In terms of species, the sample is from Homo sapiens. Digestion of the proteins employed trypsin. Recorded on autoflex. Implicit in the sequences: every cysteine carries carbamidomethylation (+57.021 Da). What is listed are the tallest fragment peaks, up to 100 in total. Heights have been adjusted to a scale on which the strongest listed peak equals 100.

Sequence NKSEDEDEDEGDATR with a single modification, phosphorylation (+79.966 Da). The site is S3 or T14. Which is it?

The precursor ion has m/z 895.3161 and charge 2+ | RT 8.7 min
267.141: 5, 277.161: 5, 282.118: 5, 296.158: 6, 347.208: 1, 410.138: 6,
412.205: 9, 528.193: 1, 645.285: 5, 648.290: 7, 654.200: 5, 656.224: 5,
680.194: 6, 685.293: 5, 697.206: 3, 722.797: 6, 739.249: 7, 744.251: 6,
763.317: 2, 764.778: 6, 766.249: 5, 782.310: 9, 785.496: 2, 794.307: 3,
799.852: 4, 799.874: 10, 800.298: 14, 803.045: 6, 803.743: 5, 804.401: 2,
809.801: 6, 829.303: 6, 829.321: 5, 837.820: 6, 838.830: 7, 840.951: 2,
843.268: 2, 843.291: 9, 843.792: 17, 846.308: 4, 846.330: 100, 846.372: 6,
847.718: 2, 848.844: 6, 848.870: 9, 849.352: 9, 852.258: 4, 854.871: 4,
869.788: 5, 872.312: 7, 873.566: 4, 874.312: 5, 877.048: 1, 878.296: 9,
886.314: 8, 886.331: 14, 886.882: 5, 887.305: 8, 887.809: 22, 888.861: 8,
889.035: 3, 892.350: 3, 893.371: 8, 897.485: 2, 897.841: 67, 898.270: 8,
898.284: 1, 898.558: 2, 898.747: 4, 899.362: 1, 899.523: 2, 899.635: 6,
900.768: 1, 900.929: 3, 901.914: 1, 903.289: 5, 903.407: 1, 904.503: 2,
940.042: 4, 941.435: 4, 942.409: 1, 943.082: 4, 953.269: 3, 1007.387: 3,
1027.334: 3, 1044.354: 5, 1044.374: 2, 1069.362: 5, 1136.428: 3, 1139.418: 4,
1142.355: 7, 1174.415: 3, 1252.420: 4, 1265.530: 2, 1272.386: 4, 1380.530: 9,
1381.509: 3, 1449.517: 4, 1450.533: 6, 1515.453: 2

Modification at S3 explains y6 at 648.290, b9 at 1142.355 and y12 at 1380.530; modification at T14 does not. The site is S3: NKS(ph)EDEDEDEGDATR.

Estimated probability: 99%
Identified fragments: 347.21 -> y3; 410.14 -> b3; 648.29 -> y6; 654.20 -> b5; 763.32 -> y7; 800.30 -> b7-H3PO4; 829.30 -> y14-H2O++; 846.33 -> parent-H3PO4++; 886.31 -> parent-H2O++; 892.35 -> y8; 898.28 -> b7; 1007.39 -> y9; 1027.33 -> b8; 1044.37 -> b9-H3PO4; 1136.43 -> y10; 1142.36 -> b9; 1380.53 -> y12; 1449.52 -> y13-H3PO4